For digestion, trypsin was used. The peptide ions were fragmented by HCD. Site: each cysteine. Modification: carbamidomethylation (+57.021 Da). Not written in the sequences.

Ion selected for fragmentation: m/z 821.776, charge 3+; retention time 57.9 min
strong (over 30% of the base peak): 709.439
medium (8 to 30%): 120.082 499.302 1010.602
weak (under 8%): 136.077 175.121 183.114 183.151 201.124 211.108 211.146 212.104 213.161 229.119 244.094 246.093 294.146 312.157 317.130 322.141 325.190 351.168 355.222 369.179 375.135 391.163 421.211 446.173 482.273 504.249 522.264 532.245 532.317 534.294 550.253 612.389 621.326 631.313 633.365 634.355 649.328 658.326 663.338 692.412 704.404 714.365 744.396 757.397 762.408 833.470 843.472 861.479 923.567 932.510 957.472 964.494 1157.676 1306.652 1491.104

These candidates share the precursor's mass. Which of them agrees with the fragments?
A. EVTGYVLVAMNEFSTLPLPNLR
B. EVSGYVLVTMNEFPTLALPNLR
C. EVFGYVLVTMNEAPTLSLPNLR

A

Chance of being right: 0.99
Fragment matches:
175.121 → y1 +R
499.302 → y4 +PNL
612.389 → y5 +L
709.439 → y6 +P
355.222 → y6++
923.567 → y8 +TL
1010.602 → y9 +S
1157.676 → y10 +F
229.119 → b2 +EV
550.253 → b5 +TGY
649.328 → b6 +V
762.408 → b7 +L
861.479 → b8 +V
932.510 → b9 +A
1306.652 → b12 +MNE
482.273 → y4-NH3
692.412 → y6-NH3
757.397 → y13-H2O++
211.108 → b2-H2O
312.157 → b3-H2O
369.179 → b4-H2O
532.245 → b5-H2O
631.313 → b6-H2O
744.396 → b7-H2O
843.472 → b8-H2O
201.124 → a2
621.326 → a6
183.151 → int. LP-CO
211.146 → int. LP
212.104 → int. PN
213.161 → int. VL
244.094 → int. NE
246.093 → int. MN
317.130 → int. AMN
322.141 → int. TGY
325.190 → int. LPN
375.135 → int. MNE
391.163 → int. NEF
421.211 → int. VTGY
446.173 → int. AMNE
120.082 → imm F
136.077 → imm Y